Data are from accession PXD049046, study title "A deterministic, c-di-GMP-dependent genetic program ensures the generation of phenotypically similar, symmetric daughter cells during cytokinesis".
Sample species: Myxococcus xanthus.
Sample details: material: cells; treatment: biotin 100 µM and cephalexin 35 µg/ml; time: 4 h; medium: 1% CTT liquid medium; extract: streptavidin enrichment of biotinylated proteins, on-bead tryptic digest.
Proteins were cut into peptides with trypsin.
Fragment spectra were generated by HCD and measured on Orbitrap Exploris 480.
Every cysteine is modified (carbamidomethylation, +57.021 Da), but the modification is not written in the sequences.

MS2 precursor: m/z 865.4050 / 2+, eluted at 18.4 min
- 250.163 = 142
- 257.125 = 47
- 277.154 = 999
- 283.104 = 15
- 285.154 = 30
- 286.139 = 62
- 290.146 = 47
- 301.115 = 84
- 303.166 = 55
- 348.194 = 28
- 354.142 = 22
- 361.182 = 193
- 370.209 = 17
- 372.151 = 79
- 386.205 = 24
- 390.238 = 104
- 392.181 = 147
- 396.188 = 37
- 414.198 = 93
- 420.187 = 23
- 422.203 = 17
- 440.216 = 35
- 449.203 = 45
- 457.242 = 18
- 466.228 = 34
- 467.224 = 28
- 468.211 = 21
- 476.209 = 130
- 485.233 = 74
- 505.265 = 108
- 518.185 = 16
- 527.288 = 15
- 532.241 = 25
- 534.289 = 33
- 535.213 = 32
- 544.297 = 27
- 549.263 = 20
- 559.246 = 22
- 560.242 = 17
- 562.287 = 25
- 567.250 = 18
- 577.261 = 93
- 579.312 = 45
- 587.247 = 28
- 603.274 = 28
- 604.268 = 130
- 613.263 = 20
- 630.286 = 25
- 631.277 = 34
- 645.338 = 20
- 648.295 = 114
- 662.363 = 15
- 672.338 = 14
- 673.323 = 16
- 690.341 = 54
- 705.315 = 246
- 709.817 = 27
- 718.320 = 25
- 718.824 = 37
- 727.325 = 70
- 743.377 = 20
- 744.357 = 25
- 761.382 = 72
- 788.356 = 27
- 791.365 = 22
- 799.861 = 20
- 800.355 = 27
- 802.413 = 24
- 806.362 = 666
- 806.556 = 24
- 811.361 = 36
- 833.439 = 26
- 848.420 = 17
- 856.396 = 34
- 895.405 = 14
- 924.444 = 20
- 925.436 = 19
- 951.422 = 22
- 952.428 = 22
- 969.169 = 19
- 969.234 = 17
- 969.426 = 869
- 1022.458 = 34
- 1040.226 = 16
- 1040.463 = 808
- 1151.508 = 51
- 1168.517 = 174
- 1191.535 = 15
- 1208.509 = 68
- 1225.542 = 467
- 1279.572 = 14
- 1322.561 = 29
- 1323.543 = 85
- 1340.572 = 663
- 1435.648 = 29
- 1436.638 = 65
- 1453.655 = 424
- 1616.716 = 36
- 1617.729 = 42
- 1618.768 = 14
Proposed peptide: IYLDGQAYTTQDADR [99%]
Elemental formula: C74H112N20O28
Theoretical neutral mass: 1728.7955 Da
Observed mass: 1728.795 Da
Residues the ladder does not order: D14-R15
Matched peaks:
internal GQA 257.13
b2+ 277.15
internal LDG 286.14
y2+ 290.15
internal DGQ 301.12
y3+ 361.18
internal DGQA 372.15
b3+ 390.24
internal YLD 392.18
internal LDGQ 414.20
internal GQAY 420.19
internal YLDG 449.20
y4+ 476.21
b4+ 505.27
a5+ 534.29
b5+ 562.29
y5-NH3+ 587.25
y5+ 604.27
b6-H2O+ 672.34
b6-NH3+ 673.32
b6+ 690.34
y6+ 705.32
y13-H2O++ 718.32
y13-NH3++ 718.82
y13++ 727.33
b7-H2O+ 743.38
b7-NH3+ 744.36
b7+ 761.38
y7-H2O+ 788.36
y14-H2O++ 799.86
y14-NH3++ 800.36
y7+ 806.36
precursor-H2O++ 856.40
b8+ 924.44
y8-H2O+ 951.42
y8-H2O+ M+1 952.43
y8+ 969.43
y9-H2O+ 1022.46
y9+ 1040.46
y10+ 1168.52
y11-NH3+ 1208.51
y11+ 1225.54
y12-H2O+ 1322.56
y12-NH3+ 1323.54
y12+ 1340.57
y13-H2O+ 1435.65
y13-NH3+ 1436.64
y13+ 1453.66
y14+ 1616.72
y14+ M+1 1617.73